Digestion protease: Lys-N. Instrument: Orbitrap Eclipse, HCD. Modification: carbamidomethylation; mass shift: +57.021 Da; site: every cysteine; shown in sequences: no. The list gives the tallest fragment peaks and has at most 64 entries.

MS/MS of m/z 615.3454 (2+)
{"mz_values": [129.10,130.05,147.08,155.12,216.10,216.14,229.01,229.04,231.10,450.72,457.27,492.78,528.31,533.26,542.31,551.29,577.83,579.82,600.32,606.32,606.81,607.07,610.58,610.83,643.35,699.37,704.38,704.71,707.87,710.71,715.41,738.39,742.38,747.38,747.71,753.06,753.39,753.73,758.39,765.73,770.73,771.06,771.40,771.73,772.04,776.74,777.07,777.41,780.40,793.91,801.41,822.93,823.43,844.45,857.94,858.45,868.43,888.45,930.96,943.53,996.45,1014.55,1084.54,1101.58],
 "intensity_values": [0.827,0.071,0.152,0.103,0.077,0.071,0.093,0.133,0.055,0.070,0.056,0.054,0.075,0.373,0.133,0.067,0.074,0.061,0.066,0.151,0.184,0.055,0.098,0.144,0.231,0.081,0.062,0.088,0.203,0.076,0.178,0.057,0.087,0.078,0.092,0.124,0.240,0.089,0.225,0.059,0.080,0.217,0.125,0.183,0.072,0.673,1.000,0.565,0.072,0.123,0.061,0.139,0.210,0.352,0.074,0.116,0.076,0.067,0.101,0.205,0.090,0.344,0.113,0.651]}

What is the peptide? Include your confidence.
KSAVEAERLVAG
Match probability: 0.99

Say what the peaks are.
  147.08 y2
  216.14 b2
  492.78 b9 2+
  542.31 b10 2+
  551.29 y11 2+
  577.83 b11 2+
  715.41 y7
  844.45 y8
  943.53 y9
  1014.55 y10
  1101.58 y11